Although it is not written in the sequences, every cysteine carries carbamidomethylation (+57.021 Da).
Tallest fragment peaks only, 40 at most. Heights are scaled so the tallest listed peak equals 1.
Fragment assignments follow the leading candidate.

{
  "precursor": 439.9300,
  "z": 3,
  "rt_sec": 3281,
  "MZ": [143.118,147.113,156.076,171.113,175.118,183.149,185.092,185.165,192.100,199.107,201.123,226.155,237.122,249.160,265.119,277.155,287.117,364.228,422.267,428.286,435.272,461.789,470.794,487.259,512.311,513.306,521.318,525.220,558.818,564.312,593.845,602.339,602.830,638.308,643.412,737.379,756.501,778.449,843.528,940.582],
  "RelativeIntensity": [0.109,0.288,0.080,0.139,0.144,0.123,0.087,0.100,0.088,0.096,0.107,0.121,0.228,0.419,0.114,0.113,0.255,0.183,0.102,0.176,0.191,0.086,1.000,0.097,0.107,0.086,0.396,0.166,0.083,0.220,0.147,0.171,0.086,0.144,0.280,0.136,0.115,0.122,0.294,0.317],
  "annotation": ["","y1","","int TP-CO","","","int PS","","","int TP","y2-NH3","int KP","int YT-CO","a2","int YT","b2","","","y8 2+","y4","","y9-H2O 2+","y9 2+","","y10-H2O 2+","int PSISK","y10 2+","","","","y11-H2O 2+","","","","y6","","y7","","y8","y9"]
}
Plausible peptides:
1. IYTPSISKPLAK - near certain, 99%
Formula: C62H104N14O17
Monoisotopic mass: 1316.7704 Da
Backbone bonds with an ion: 7 of 11
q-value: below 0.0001
Protein match: tRNA-t(6)A37 methylthiotransferase (Cdkal1, A0A8C2LWA2)
Protein's organism: Cricetulus griseus
Measured neutral mass: 1316.768 Da
Residues the ladder does not order: I1-Y2, S7-K8, P9-A11

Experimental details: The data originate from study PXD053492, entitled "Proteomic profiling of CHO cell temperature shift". Organism of origin: Cricetulus griseus. Sample details: strain: CHO-K1 (monoclonal antibody producing); material: cells; medium: SFM-II; treatment: 37 °C (no shift). The peptides come from proteins digested with trypsin. Recorded with HCD fragmentation (instrument: Orbitrap Eclipse).